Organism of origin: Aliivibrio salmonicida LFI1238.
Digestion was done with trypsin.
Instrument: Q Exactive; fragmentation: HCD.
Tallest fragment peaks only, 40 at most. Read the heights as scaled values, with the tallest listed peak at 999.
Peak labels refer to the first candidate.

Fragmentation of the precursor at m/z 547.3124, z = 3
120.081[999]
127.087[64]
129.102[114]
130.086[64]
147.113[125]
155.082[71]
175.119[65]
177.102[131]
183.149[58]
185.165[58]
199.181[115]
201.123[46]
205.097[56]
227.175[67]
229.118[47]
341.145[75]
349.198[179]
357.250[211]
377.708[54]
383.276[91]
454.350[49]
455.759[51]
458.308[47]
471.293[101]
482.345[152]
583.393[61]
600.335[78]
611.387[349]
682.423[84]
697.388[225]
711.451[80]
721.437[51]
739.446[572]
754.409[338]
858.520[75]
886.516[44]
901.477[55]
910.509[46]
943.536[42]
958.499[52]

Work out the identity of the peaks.
120.081 imm. F
127.087 b2-NH3++
129.102 y1-H2O
130.086 y1-NH3
147.113 y1
155.082 internal GP
177.102 internal GF-CO
199.181 internal LL-CO
201.123 internal VE-CO
205.097 internal GF
227.175 internal LL
229.118 internal VE
341.145 internal PEN
349.198 y6++
357.250 y3
377.708 y7++
383.276 b3
454.350 a4
471.293 y4
482.345 b4
583.393 a5
600.335 y5
611.387 b5
682.423 b6
697.388 y6
711.451 a7
721.437 b7-H2O
739.446 b7
754.409 y7
858.520 a8
886.516 b8
901.477 y8
943.536 b9
958.499 y9

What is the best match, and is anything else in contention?
1. RLLVEAGFGPENPLK - 0.99

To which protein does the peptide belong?
Oligopeptide transport system permease protein B (oppA, B6EH49), residues 383 to 397.

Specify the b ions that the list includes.
b3, b4, b5, b6, b7, b8 and b9.